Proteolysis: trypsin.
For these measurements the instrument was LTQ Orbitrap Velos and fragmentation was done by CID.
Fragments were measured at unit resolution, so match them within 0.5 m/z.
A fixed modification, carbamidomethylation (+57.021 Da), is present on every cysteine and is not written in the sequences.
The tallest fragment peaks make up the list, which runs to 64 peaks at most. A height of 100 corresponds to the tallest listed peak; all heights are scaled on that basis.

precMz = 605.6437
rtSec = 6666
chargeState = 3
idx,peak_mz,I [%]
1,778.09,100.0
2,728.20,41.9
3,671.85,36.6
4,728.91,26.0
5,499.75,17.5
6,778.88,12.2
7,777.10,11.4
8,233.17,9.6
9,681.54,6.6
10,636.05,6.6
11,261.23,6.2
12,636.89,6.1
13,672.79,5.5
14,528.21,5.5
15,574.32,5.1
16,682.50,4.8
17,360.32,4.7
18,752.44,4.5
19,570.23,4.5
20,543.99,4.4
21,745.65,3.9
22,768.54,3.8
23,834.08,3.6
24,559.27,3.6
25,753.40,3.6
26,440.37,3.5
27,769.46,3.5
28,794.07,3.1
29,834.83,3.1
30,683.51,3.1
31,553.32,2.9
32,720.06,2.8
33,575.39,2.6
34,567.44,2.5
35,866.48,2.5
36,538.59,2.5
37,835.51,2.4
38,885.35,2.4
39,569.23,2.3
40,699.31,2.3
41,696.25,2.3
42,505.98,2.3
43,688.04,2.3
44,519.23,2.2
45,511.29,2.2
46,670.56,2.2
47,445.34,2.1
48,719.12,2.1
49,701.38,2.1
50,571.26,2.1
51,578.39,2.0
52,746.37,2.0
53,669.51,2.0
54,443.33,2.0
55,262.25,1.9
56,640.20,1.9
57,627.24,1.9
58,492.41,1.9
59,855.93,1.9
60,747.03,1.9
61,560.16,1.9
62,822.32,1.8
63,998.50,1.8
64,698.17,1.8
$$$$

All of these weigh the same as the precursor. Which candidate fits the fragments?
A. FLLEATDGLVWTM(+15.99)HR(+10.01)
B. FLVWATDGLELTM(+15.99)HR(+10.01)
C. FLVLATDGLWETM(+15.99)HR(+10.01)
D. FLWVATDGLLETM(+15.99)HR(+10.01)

Result: C, FLVLATDGLWETM(+15.99)HR(+10.01). The b and y ion matches total 6 for A, 7 for B, 15 for C and 5 for D.

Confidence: very high, 99%
Fragment matches: y4 570.23; y5 699.31; y6 885.35; y7 998.50; y7++ 499.75; y11++ 671.85; y12++ 728.20; y13++ 778.09; b2 261.23; b3 360.32; a2 233.17; y4 13C 571.26